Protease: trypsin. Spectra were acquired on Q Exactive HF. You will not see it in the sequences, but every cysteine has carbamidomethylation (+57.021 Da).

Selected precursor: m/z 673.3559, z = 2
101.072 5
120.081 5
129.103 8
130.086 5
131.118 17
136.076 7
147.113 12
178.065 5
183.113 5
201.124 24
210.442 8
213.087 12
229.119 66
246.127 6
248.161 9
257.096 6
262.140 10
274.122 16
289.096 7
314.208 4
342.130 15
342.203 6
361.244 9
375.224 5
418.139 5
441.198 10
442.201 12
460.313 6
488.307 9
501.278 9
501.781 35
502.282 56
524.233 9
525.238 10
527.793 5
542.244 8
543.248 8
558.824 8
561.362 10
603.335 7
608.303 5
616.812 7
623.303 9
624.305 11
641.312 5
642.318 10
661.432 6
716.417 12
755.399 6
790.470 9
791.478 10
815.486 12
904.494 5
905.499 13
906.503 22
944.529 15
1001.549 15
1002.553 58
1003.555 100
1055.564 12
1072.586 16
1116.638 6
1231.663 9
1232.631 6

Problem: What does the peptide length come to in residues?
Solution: The peptide has 11 residues.

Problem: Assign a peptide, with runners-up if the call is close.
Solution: ICQEVLDLLDK, 0.99

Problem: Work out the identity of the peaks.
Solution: 101.072 (imm(Q)), 129.103 (y(1)-H2O), 130.086 (y(1)-NH3), 147.113 (y(1)), 246.127 (a(2)), 262.140 (y(2)), 274.122 (b(2)), 375.224 (y(3)), 488.307 (y(4)), 527.793 (y(9)-H2O++), 603.335 (y(5)), 608.303 (y(10)-NH3++), 616.812 (y(10)++), 716.417 (y(6)), 815.486 (y(7)), 944.529 (y(8)), 1055.564 (y(9)-NH3), 1072.586 (y(9))

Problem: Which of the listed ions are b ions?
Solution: b2.

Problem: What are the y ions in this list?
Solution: y1, y2, y3, y4, y5, y6, y7, y8, y9 and y10.